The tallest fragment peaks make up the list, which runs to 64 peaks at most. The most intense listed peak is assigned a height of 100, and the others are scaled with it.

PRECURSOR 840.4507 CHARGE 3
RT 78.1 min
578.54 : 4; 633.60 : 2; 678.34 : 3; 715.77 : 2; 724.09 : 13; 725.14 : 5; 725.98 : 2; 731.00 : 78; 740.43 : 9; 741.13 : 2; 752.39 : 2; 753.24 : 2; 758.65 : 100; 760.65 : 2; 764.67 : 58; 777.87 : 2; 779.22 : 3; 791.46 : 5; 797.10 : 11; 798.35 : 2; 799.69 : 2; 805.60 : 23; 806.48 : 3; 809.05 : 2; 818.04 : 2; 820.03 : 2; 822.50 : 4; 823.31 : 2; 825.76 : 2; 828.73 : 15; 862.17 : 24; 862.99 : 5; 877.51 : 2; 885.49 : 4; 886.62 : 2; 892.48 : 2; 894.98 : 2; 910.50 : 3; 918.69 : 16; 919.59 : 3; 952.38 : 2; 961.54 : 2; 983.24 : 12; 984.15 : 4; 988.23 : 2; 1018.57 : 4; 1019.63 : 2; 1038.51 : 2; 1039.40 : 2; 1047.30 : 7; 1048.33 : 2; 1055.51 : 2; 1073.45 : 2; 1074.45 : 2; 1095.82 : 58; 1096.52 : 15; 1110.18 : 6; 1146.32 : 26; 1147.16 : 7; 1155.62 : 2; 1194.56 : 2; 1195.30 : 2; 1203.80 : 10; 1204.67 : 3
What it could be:
1) IDTPQEILYYQHGGILQYVLR [99%]
Precursor mass error: +3.3 ppm; Matched intensity: 72%; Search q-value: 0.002; Observed mass: 2518.330 Da
Assigned peaks: y10(2+) 578.54; y5 678.34; y12(2+) 724.09; y18(3+) 731.00; y19-H2O(3+) 758.65; y19(3+) 764.67; y6 791.46; y13(2+) 805.60; y14(2+) 862.17; b8 910.50; y15(2+) 918.69; y16(2+) 983.24; y9 1018.57; y9 M+1 1019.63; y18(2+) 1095.82; y19(2+) 1146.32; y20(2+) 1203.80

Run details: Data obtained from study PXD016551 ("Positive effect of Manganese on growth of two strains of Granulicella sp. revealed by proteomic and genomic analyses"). The sample was prepared from Granulicella sp. Conditions of this sample: strain: 5B5; genome: CP046444; material: cells (cytosolic protein extract); time: day 4 of growth; medium: PSYL5 medium. Enzyme used for proteolysis: trypsin. MS/MS on LTQ Orbitrap Velos, fragmentation by CID. MS2 resolution: low (0.5 m/z tolerance).